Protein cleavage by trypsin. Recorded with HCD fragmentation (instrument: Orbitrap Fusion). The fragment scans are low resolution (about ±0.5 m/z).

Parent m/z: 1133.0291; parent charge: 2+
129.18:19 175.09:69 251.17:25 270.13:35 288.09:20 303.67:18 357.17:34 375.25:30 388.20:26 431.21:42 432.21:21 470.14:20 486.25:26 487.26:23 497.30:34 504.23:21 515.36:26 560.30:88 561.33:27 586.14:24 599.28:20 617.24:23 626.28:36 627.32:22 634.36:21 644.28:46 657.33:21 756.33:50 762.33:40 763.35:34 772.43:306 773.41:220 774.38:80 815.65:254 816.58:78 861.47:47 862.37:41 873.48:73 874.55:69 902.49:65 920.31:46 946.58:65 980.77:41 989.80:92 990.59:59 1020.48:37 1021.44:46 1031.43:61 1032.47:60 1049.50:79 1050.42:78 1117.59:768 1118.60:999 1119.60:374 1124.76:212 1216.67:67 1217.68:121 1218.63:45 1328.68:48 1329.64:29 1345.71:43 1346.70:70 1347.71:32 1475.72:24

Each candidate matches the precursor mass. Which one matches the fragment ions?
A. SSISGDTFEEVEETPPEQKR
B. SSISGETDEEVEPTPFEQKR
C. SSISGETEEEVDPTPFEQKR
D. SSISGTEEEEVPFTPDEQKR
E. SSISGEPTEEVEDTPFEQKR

SSISGTEEEEVPFTPDEQKR, option D. Per candidate, the matched b and y ions number 9 for A, 9 for B, 14 for C, 16 for D and 10 for E.

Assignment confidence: 99%
Identified fragments: b3-18 at 270.13 | b3 at 288.09 | b4-18 at 357.17 | b4 at 375.25 | y3 at 431.21 | b5 at 432.21 | b6-18 at 515.36 | y4 at 560.30 | y4 M+1 at 561.33 | a7 at 634.36 | b7-18 at 644.28 | y5-18 at 657.33 | y6 at 772.43 | y7 at 873.48 | b9-18 at 902.49 | b9 at 920.31 | y17^2+ at 989.80 | y8 at 1020.48 | a10 at 1021.44 | b10-18 at 1031.43 | b10 at 1049.50 | y9 at 1117.59 | prec-17^2+ at 1124.76 | y10 at 1216.67 | a12 at 1217.68 | y11-17 at 1328.68 | y11-17 M+1 at 1329.64 | y11 at 1345.71 | b14-18 at 1475.72